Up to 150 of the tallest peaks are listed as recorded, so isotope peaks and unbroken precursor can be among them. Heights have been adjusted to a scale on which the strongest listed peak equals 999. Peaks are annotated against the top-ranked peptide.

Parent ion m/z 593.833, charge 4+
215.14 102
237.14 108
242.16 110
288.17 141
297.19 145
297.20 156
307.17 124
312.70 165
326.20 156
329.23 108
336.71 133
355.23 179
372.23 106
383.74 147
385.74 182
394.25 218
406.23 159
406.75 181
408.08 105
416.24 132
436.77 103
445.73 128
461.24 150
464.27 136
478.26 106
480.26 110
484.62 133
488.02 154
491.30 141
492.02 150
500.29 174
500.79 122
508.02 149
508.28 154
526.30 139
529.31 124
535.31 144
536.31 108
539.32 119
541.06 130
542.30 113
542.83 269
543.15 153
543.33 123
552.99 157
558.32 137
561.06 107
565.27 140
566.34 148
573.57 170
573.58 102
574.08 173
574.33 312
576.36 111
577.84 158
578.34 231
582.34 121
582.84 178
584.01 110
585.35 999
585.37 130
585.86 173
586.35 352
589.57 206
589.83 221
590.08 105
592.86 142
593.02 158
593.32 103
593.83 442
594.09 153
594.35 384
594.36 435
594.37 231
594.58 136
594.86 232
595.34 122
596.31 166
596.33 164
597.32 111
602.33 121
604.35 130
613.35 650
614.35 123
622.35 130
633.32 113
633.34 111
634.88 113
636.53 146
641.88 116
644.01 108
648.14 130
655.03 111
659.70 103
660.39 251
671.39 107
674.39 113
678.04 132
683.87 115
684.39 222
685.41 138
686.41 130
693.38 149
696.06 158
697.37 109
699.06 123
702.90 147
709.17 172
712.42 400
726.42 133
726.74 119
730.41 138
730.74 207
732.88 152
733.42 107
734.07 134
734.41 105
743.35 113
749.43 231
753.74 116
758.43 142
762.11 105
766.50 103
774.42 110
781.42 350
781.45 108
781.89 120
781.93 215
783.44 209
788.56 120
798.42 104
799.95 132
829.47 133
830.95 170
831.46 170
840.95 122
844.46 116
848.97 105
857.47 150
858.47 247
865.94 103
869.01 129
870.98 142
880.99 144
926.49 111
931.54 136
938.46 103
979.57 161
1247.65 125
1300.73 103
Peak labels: 215.14: y2-CH4SO, 464.27: b13³⁺, 577.84: precursor-CH4SO⁴⁺, 585.35: a5, 586.35: a5 isotope, 589.57: precursor-NH3⁴⁺, 593.83: precursor⁴⁺, 594.09: precursor⁴⁺ isotope, 596.31: b5-NH3, 613.35: b5, 614.35: b5 isotope, 633.32: y11²⁺, 660.39: b18³⁺, 697.37: y12²⁺, 712.42: b6, 732.88: y13²⁺, 781.42: y14²⁺, 781.93: y14²⁺ isotope, 830.95: y15²⁺, 931.54: b17-H2O²⁺, 979.57: b9, 1247.65: y11-H2O
Call: KTFVHVVPAKPEGTFKLVDM(ox)L
Probability correct: 90%
Mods: oxidation on M20
Calculated mass: 2371.2974 Da
Cleavages seen: 8 of 20
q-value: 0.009
Observed mass: 2371.303 Da
Residues the ladder does not order: K1-H5, P11-G13, T14-V18, D19-L21

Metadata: Species sampled: Mus musculus. Experimental condition: material: liver; extract: endogenous peptide extract. Protease treatment was omitted before the peptides were measured. Instrument of acquisition: timsTOF HT.